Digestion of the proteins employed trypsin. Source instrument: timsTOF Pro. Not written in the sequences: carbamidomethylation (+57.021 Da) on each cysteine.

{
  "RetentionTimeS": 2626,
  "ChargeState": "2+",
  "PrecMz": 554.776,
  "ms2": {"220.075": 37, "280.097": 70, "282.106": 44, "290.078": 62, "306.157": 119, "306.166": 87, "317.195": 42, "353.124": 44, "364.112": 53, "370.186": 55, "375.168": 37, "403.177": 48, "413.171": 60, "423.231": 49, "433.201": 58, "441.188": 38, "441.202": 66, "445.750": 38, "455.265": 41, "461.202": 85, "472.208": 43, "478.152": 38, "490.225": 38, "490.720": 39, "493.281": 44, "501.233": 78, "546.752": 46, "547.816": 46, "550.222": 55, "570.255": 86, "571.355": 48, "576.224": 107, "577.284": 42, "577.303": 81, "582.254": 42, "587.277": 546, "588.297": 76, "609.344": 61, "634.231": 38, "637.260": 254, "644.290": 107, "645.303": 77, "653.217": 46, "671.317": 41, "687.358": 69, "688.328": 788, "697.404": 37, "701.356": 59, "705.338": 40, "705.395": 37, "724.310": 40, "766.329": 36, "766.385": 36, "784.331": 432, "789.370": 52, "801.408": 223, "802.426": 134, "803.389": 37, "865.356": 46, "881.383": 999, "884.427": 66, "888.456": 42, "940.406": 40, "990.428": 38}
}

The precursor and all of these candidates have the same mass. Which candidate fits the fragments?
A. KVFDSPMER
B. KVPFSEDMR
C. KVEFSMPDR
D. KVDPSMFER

B, i.e. KVPFSEDMR. The b and y ion matches total 4 for A, 8 for B, 3 for C and 3 for D.

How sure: 0.99
Annotated peaks: y2 = 306.157 | y3-H2O = 403.177 | y7(2+) = 441.188 | b4-NH3 = 455.265 | internal-PFSE = 461.202 | y8(2+) = 490.720 | y4 = 550.222 | internal-PFSED = 576.224 | y5 = 637.260 | y6-H2O = 766.329 | y6 = 784.331 | b7 = 803.389 | y7 = 881.383